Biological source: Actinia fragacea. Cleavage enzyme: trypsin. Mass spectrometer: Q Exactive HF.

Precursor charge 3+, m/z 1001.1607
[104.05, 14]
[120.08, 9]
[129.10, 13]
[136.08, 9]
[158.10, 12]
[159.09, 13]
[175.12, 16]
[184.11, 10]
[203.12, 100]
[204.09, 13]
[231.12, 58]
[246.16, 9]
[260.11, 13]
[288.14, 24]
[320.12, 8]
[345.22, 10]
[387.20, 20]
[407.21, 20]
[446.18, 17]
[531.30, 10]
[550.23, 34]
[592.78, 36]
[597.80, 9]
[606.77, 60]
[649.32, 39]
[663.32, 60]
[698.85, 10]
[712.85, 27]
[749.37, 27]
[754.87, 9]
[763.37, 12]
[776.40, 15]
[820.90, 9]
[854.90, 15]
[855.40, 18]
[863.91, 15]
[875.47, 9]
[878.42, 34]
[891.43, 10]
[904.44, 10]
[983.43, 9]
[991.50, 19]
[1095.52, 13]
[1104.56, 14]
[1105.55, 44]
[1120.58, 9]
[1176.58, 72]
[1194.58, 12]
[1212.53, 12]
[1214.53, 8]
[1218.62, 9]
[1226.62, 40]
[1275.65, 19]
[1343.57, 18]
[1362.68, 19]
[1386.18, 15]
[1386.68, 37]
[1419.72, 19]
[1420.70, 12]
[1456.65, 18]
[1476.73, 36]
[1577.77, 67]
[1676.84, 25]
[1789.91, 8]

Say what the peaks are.
175.12 = y1 +R | 246.16 = y2 +A | 345.22 = y3 +V | 531.30 = y4 +W | 749.37 = y6 +SM | 878.42 = y7 +E | 991.50 = y8 +I | 1105.55 = y9 +N | 1176.58 = y10 +A | 1275.65 = y11 +V | 1362.68 = y12 +S | 1476.73 = y14 +GG | 1577.77 = y15 +T | 1676.84 = y16 +V | 1789.91 = y17 +L | 1120.58 = y22 2+ | 1226.62 = y24 2+ +PD | 1386.18 = y27 2+ +GFD | 231.12 = b2 +MV | 288.14 = b3 +G | 550.23 = b5 +FD | 1212.53 = b12 | 606.77 = b12 2+ | 663.32 = b13 2+ +L | 712.85 = b14 2+ +V | 763.37 = b15 2+ +T | 863.91 = b18 2+ +GGS | 754.87 = b15-NH3 2+ | 854.90 = b18-H2O 2+ | 855.40 = b18-NH3 2+ | 904.44 = b19-H2O 2+ | 203.12 = a2 | 320.12 = internal GFD | 104.05 = immonium M | 120.08 = immonium F | 159.09 = immonium W | 1386.68 = y27 2+ isotope

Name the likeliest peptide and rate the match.
MVGFDPDKAGGHLVTGGSVANIESMWVAR
Conf.: secure
Likely interfering peptide: QMWVLEQDNDEGVYFK/2 at m/z 1000.95, with 260.11 = b2 | 446.18 = b3 | 1214.53 = y10 | 1343.57 = y11 | 1456.65 = y12